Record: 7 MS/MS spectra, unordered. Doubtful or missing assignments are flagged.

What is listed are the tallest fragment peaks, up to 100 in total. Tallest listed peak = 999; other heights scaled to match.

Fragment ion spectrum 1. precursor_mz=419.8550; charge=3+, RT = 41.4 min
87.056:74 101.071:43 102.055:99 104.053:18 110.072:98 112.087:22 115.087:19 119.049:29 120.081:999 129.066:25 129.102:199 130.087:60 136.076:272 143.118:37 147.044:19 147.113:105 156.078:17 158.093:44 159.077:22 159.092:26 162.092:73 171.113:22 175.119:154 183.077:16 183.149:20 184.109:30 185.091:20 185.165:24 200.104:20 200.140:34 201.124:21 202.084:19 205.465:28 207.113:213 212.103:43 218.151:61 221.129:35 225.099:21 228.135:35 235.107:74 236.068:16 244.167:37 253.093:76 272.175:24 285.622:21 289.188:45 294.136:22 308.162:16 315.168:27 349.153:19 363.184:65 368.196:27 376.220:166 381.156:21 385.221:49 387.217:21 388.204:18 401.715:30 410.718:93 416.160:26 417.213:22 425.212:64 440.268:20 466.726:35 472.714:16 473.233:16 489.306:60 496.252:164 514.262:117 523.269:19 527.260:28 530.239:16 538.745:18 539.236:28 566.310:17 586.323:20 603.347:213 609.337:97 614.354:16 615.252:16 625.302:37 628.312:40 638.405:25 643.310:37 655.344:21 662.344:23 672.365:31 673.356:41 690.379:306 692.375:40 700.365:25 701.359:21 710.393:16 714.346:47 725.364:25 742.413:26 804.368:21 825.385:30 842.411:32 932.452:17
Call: YDHQAEED(-18.01)LR
Confidence in the match: 85%
Annotated peaks: [(101.071, "immonium Q"), (102.055, "immonium E"), (110.072, "immonium H"), (112.087, "immonium R-NH3"), (136.076, "immonium Y"), (158.093, "y1-NH3"), (175.119, "y1"), (184.109, "y3-H2O^2+"), (368.196, "y3-NH3"), (381.156, "int(DHQ)"), (385.221, "y3"), (416.160, "b3"), (496.252, "y4-H2O"), (514.262, "y4"), (538.745, "y9-H2O^2+"), (539.236, "y9-NH3^2+"), (615.252, "b5"), (625.302, "y5-H2O"), (643.310, "y5"), (714.346, "y6"), (825.385, "y7-NH3"), (842.411, "y7")]

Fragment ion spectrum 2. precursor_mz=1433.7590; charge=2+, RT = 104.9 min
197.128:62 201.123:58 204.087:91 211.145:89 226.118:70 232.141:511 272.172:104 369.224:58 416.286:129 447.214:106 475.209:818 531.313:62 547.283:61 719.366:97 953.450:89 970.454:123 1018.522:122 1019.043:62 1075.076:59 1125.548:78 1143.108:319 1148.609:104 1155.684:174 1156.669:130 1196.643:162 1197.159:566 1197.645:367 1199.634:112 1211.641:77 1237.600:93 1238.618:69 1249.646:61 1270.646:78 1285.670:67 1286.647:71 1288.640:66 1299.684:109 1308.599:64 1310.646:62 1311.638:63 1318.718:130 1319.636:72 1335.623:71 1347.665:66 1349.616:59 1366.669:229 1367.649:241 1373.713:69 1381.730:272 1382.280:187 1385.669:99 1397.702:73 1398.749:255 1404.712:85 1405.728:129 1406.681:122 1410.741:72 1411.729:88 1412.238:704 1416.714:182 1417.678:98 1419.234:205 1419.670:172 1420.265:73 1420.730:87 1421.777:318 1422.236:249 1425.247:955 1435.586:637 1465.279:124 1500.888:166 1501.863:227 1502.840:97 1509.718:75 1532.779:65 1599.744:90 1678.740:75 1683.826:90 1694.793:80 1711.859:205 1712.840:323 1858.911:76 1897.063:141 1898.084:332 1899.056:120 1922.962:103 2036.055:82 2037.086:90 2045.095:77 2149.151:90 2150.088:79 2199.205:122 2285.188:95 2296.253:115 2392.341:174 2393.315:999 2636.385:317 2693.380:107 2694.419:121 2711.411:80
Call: C(+57.02)GSR(+14.02)PPPGFPGLETMLPLLLTAVSEGR
Confidence in the match: 40%
Annotated peaks: [(232.141, "y2"), (447.214, "a4"), (475.209, "b4"), (547.283, "y5"), (719.366, "y7"), (970.454, "b9"), (1155.684, "y11"), (1196.643, "y23^2+"), (1237.600, "b12"), (1349.616, "b13-NH3"), (1366.669, "b13"), (1425.247, "p-NH3^2+"), (1683.826, "a16"), (1694.793, "b16-NH3"), (1711.859, "b16"), (1897.063, "y18"), (2392.341, "y23")]

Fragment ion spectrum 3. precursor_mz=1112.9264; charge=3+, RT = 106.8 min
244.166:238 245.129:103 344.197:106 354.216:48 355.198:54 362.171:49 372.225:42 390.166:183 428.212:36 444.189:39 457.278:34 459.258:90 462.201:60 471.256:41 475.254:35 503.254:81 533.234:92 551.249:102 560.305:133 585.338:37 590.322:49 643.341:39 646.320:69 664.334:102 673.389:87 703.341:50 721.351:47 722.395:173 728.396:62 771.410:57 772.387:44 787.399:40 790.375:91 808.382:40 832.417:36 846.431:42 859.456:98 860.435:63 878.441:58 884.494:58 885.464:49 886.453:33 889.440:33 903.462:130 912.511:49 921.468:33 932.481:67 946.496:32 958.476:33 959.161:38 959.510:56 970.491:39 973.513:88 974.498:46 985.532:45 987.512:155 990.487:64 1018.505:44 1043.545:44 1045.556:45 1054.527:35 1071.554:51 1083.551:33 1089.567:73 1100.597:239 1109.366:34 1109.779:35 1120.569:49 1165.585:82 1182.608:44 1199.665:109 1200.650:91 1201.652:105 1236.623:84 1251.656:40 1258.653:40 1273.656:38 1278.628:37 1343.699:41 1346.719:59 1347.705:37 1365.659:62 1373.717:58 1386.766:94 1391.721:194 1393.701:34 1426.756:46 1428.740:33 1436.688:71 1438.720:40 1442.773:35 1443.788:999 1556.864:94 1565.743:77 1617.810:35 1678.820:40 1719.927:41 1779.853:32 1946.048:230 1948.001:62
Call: SAASYALGSISVGNLPEYLPFVLQE(+57.02)ITSQPK
Confidence in the match: 90%
Annotated peaks: [(244.166, "y2"), (245.129, "int(PF)"), (344.197, "int(PFV)"), (354.216, "y3-H2O"), (355.198, "y3-NH3"), (372.225, "y3"), (390.166, "int(PEY)"), (428.212, "int(LQE(+57.02))"), (457.278, "int(LPFV)"), (459.258, "y4"), (462.201, "b5-H2O"), (503.254, "int(LPEY)"), (533.234, "b6-H2O"), (551.249, "b6"), (560.305, "y5"), (585.338, "int(PFVLQ)"), (646.320, "b7-H2O"), (664.334, "b7"), (673.389, "y6"), (703.341, "b8-H2O"), (721.351, "b8"), (722.395, "y12^2+"), (771.410, "int(PFVLQE(+57.02))"), (790.375, "b9-H2O"), (808.382, "b9"), (859.456, "y7"), (903.462, "b10-H2O"), (921.468, "b10"), (970.491, "y8-NH3"), (973.513, "y16^2+"), (987.512, "y8"), (990.487, "b11-H2O"), (1083.551, "y9-NH3"), (1089.567, "b12-H2O"), (1100.597, "y9"), (1199.665, "y10"), (1278.628, "b14"), (1346.719, "y11"), (1373.717, "b15-H2O"), (1391.721, "b15"), (1426.756, "y12-NH3"), (1443.788, "y12"), (1556.864, "y13"), (1617.810, "b17"), (1719.927, "y14"), (1946.048, "y16")]

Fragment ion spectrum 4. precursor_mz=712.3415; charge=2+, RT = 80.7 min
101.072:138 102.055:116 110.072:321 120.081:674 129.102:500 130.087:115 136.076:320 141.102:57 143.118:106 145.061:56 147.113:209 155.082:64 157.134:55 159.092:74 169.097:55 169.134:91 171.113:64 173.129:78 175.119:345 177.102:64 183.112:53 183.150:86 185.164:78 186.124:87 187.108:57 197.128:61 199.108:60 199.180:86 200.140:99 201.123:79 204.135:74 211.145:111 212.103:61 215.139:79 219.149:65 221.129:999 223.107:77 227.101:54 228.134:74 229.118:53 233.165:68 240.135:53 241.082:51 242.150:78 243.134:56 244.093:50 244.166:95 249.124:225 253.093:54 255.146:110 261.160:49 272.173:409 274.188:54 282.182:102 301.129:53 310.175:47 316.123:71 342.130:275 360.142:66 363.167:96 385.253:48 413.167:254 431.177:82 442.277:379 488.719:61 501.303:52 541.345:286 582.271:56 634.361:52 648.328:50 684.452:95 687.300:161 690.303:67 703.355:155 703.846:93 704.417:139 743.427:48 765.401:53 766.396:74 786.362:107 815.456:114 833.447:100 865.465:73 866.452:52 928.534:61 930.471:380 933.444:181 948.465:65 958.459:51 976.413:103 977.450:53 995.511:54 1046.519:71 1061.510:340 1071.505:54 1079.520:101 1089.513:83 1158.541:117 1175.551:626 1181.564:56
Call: unknown

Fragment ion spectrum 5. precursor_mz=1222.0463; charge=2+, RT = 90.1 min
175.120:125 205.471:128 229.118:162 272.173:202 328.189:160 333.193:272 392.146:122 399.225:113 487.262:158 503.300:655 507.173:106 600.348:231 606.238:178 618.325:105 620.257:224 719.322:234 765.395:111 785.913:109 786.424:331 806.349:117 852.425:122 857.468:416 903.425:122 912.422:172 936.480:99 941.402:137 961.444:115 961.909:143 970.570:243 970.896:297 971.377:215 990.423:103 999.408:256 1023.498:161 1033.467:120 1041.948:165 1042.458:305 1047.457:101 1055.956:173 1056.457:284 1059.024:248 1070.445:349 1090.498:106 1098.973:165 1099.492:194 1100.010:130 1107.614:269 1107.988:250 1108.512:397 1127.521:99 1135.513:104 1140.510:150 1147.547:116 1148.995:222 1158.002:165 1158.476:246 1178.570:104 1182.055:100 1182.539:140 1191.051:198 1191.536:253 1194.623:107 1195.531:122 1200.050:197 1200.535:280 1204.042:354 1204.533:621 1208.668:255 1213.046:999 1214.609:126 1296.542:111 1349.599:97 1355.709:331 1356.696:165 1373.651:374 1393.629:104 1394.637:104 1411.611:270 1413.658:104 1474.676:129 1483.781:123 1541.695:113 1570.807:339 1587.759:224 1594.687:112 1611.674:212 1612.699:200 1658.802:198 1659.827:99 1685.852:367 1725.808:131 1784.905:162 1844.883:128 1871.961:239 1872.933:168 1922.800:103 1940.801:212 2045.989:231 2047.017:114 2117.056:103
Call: IDFEDVIAEPEGTHSFDGIWK, carrying a calcium ion in place of two protons (+37.947 Da) at an undetermined site
Confidence in the match: 90%
Annotated peaks: [(229.118, "b2"), (328.189, "int(DVI)"), (333.193, "y2"), (392.146, "int(DFE)"), (399.225, "int(DVIA)"), (503.300, "y4"), (507.173, "int(DFED)"), (618.325, "y5"), (620.257, "b5"), (719.322, "b6"), (765.395, "y6"), (806.349, "y14^2+"), (852.425, "y7"), (903.425, "y16-H2O^2+"), (912.422, "y16^2+"), (961.909, "b17-H2O^2+"), (970.896, "b17^2+"), (999.408, "b18^2+"), (1055.956, "b19^2+"), (1056.457, "b19^2+ M+1"), (1070.445, "b9"), (1098.973, "y19-H2O^2+"), (1099.492, "y19-NH3^2+"), (1107.988, "y19^2+"), (1147.547, "y10"), (1148.995, "b20^2+"), (1213.046, "p-H2O^2+"), (1296.542, "b11"), (1373.651, "y12"), (1611.674, "y14"), (1922.800, "b17-H2O"), (1940.801, "b17")]

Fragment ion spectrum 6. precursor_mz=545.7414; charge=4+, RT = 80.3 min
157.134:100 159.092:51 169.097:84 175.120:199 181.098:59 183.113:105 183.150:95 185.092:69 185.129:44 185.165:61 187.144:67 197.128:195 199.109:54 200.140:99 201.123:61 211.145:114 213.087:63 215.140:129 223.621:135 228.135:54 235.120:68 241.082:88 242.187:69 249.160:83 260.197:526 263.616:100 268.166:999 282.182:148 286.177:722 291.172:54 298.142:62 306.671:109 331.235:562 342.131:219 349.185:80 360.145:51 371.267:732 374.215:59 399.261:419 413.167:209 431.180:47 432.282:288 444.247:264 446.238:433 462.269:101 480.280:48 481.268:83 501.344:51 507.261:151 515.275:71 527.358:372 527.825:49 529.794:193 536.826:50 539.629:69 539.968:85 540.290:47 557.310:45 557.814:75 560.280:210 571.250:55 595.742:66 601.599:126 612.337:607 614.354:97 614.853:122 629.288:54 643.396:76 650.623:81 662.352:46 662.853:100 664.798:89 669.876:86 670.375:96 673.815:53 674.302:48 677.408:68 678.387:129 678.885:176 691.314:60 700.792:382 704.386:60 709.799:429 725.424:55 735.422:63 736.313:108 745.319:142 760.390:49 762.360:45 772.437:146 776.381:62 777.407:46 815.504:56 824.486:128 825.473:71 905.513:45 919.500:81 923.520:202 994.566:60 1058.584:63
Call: ETFGVNNAVYGIDAMNPSSR, carrying a potassium ion in place of a proton (+37.956 Da) at an undetermined site
Confidence in the match: 40%
Annotated peaks: [(175.120, "y1"), (213.087, "b2-H2O"), (223.621, "y4^2+"), (349.185, "y3"), (446.238, "y4"), (560.280, "y5"), (691.314, "y6"), (745.319, "b7-NH3"), (762.360, "y7")]

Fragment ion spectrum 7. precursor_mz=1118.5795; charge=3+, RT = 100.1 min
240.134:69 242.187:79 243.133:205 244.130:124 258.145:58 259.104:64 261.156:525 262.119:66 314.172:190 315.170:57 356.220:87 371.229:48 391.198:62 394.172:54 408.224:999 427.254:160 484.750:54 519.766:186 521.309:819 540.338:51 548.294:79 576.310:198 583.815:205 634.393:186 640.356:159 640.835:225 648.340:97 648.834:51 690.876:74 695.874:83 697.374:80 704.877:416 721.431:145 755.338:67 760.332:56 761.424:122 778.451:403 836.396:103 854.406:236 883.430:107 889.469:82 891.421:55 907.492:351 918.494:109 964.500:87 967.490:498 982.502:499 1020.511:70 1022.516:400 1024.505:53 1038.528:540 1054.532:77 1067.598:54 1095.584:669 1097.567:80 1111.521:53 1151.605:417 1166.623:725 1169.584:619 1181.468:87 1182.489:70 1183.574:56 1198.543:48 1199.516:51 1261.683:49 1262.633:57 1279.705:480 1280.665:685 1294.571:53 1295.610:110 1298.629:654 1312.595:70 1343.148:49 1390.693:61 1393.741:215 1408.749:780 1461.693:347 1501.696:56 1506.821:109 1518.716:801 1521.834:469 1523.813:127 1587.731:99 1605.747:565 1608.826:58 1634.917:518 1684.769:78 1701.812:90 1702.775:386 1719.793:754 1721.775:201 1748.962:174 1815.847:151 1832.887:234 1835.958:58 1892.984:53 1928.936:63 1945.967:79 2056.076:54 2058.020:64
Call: KPPTFGD(-18.01)ASVIALELLNSGYEFDEGSIIFNK
Confidence in the match: 35%
Not ruled out: KPPT(-18.01)FGDASVIALELLNSGYEFDEGSIIFNK (30%); KPPTFGDAS(-18.01)VIALELLNSGYEFDEGSIIFNK (20%)
The site of the modification is ambiguous.
Annotated peaks for the first candidate: [(240.134, "int(ASV-H2O)"), (243.133, "int(LE)"), (244.130, "y2-NH3"), (258.145, "int(ASV)"), (259.104, "int(NSG)"), (261.156, "y2"), (262.119, "int(FN)"), (314.172, "int(ALE)"), (315.170, "int(LNS)"), (356.220, "int(LEL)"), (371.229, "int(ASVI)"), (391.198, "y3-NH3"), (408.224, "y3"), (427.254, "int(IALE)"), (521.309, "y4"), (548.294, "b11^2+"), (583.815, "b12^2+"), (634.393, "y5"), (640.356, "b13^2+"), (695.874, "b14-H2O^2+"), (704.877, "b14^2+"), (721.431, "y6"), (761.424, "b15^2+"), (778.451, "y7"), (883.430, "b9"), (907.492, "y8"), (918.494, "b18^2+"), (964.500, "b10-H2O"), (982.502, "b10"), (1022.516, "y9"), (1095.584, "b11"), (1166.623, "b12"), (1169.584, "y10"), (1279.705, "b13"), (1298.629, "y11"), (1408.749, "b14"), (1461.693, "y12"), (1501.696, "y13-NH3"), (1518.716, "y13"), (1521.834, "b15"), (1587.731, "y14-H2O"), (1605.747, "y14"), (1634.917, "b16"), (1702.775, "y15-NH3"), (1719.793, "y15"), (1748.962, "b17"), (1815.847, "y16-NH3"), (1832.887, "y16"), (1928.936, "y17-NH3"), (1945.967, "y17"), (2056.076, "b20")]

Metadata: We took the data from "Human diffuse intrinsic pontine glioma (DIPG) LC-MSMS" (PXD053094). The origin of the sample is Homo sapiens. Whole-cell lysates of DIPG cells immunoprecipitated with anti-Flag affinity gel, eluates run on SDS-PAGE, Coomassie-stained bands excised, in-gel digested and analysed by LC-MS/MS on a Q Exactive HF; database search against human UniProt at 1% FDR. Recorded for this sample: material: anti-Flag immunoprecipitate from whole-cell lysate; extract: Flag affinity pull-down, SDS-PAGE gel bands. Digested with trypsin. The mass spectrometer used was Q Exactive HF, with HCD as the fragmentation method.